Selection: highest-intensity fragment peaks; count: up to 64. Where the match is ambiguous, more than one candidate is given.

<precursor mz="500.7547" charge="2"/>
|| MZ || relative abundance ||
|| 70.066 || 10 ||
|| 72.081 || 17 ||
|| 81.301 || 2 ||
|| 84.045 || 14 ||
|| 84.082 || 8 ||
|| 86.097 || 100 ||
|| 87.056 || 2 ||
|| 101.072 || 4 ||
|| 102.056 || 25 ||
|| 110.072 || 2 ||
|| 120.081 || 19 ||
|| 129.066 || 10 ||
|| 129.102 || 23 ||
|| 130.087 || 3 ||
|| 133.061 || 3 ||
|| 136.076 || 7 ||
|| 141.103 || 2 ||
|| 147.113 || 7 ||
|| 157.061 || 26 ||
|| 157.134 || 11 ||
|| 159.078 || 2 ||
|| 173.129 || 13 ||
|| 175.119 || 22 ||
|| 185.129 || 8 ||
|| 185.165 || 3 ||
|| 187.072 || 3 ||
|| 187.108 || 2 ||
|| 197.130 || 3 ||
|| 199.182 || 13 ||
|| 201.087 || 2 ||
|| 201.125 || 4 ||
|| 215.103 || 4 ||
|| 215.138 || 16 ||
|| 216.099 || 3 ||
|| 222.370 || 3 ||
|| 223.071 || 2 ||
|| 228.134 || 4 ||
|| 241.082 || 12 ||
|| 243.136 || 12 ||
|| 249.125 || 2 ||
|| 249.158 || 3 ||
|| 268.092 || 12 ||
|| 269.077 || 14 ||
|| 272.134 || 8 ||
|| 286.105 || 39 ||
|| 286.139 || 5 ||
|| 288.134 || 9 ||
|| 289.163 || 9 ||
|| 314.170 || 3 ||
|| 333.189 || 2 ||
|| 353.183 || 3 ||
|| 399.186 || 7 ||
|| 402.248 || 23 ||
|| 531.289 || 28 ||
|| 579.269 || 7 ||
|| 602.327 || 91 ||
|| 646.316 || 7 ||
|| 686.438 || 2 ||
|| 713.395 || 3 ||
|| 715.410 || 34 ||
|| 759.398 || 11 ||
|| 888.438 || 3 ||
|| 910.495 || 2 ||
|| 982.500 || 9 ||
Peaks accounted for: 175.119 [y1], 289.163 [y2], 402.248 [y3], 531.289 [y4], 602.327 [y5], 715.410 [y6], 157.061 [b1], 286.105 [b2], 399.186 [b3], 272.134 [y2-NH3], 268.092 [b2-H2O], 269.077 [b2-NH3], 129.066 [a1], 157.134 [internal IA-CO], 185.129 [internal IA], 201.087 [internal AE], 215.138 [internal EI-CO], 228.134 [internal IN], 243.136 [internal EI], 314.170 [internal EIA], 84.045 [immonium E-H2O], 86.097 [immonium L/I], 87.056 [immonium N], 101.072 [immonium Q], 102.056 [immonium E]
Possible peptides:
  (fo)-QEIAEINR	0.85
PTMs: formylation on the N-terminus
Chemical formula: C41H69N13O16
Theoretical neutral mass: 999.4985 Da
Mass error: -3.7 ppm
Share of listed intensity explained: 69%
Measured neutral mass: 999.495 Da
Order not fixed by the main ion series: none

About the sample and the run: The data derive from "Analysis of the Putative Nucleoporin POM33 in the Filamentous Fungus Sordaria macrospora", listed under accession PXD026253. This sample is of Sordaria macrospora origin. Sample details: material: mycelium; medium: biomalt maize medium (BMM), liquid; time: 3 days growth; extract: anti-TagRFP-T pulldown, in-gel tryptic digest. Proteins were subjected to digestion with trypsin. Mass spectrometer used: Q Exactive HF. The software merged each recognised isotope cluster into one peak at charge 1.